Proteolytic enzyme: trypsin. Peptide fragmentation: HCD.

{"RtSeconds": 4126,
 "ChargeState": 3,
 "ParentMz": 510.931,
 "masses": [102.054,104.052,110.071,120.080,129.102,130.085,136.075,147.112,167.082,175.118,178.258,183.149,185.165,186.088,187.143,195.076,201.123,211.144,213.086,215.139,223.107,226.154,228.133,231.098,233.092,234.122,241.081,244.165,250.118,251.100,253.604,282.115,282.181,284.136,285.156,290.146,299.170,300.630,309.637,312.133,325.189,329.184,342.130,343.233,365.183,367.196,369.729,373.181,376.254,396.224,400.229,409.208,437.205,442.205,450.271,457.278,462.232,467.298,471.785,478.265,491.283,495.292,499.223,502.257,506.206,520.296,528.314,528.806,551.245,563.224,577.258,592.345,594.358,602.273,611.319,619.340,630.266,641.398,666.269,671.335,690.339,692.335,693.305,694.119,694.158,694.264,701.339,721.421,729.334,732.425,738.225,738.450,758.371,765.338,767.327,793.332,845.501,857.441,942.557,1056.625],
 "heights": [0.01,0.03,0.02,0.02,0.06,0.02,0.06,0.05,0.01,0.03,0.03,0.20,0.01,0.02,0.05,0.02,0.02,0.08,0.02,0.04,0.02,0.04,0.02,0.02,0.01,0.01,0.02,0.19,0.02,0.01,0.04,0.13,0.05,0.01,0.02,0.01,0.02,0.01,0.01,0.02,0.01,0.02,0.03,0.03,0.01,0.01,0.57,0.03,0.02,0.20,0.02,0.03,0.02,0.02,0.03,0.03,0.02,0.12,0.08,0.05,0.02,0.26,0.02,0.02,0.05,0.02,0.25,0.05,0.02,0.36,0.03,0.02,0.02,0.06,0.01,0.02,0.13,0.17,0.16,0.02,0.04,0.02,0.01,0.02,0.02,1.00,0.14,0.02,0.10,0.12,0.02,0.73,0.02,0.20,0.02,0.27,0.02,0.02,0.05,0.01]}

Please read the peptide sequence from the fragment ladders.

Charge 3+ and m/z 510.931 put the neutral mass of the precursor at 1529.771 Da.

The y-ion series, read from the C-terminus, with a start of 19.018 (water plus a proton):
y1 147.112: +128.094 = K
y2 244.165: +97.053 = P
y3 343.233: +99.068 = V
y4 457.278: +114.045 = N
y5 528.314: +71.036 = A
y6 641.398: +113.084 = L/I
y7 738.450: +97.052 = P
Step from the last y ion to MH+: 792.33 = unidentified residues

b series, read from the N-terminus, starting from a proton (1.007):
b? 506.206: +505.199 = unidentified residues
b? 563.224: +57.018 = G
b? 694.264: +131.040 = M
b? 793.332: +99.068 = V

Together the steps give {505.199}GMVPLANVPK, with each open stretch written as its mass. Each L may be isoleucine.

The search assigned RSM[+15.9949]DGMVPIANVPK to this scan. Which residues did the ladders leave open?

505.199 Da is RSM[+15.9949]D, whose residues add up to 505.195.
Its calculated mass is 1529.769 Da, and the precursor gives 1529.771.

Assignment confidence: 99%
Fragment matches: 147.112 = y1; 244.165 = y2; 343.233 = y3; 457.278 = y4; 528.314 = y5; 641.398 = y6; 738.450 = y7; 369.729 = y7^2; 506.206 = b4; 253.604 = b4^2; 563.224 = b5; 282.115 = b5^2; 694.264 = b6; 793.332 = b7; 129.102 = y1-H2O; 130.085 = y1-NH3; 226.154 = y2-H2O; 721.421 = y7-NH3; 442.205 = b4-CH4SO; 499.223 = b5-CH4SO; 630.266 = b6-CH4SO; 729.334 = b7-CH4SO; 666.269 = a6; 765.338 = a7; 183.149 = int PI-CO; 186.088 = int AN; 211.144 = int PI; 282.181 = int PIA; 285.156 = int ANV; 299.170 = int IAN; 396.224 = int PIAN; 495.292 = int PIANV; 592.345 = int PIANVP; 104.052 = imm(M)
Further peaks fit a co-eluting peptide: EETLNPIIQDTKK/3 at m/z 510.28, with 376.254 = y3; 491.283 = y4; 619.340 = y5; 732.425 = y6; 942.557 = y8